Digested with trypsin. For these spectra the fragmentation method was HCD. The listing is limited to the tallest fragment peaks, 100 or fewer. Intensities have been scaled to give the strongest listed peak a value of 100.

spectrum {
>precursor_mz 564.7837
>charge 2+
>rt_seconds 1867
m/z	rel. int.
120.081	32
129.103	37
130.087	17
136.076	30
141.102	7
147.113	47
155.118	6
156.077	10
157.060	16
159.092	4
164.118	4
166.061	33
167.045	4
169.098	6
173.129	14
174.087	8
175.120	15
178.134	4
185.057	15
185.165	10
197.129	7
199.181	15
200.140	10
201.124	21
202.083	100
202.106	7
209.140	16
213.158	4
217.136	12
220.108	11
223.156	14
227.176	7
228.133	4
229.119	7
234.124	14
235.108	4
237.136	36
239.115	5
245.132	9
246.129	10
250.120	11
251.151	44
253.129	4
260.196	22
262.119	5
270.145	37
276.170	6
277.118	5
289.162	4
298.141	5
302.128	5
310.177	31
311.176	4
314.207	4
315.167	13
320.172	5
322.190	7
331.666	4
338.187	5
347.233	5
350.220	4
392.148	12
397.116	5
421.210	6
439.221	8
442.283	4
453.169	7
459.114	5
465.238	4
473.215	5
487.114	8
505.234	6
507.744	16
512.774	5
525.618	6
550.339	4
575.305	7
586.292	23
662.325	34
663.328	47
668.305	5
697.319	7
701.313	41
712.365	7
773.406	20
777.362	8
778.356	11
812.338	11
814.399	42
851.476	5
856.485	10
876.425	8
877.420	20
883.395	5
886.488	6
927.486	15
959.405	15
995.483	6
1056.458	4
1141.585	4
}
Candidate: SNILDFEYK (0.99)
PTMs: none; Molecular formula: C52H77N11O17; Calculated monoisotopic mass: 1127.5499 Da; Mass error: +2.6 ppm; Explained intensity: 37%; Cleavages seen: 7 of 8; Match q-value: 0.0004; Residues whose order the peaks leave open: S1-N2
Marked peaks:
147.113	y1
310.177	y2
439.221	y3
586.292	y4
701.313	y5
814.399	y6
927.486	y7
202.083	b2
315.167	b3
129.103	y1-H2O
130.087	y1-NH3
421.210	y3-H2O
185.057	b2-NH3
298.141	b3-NH3
174.087	a2
392.148	int DFE
505.234	int LDFE
120.081	Imm-F
136.076	Imm-Y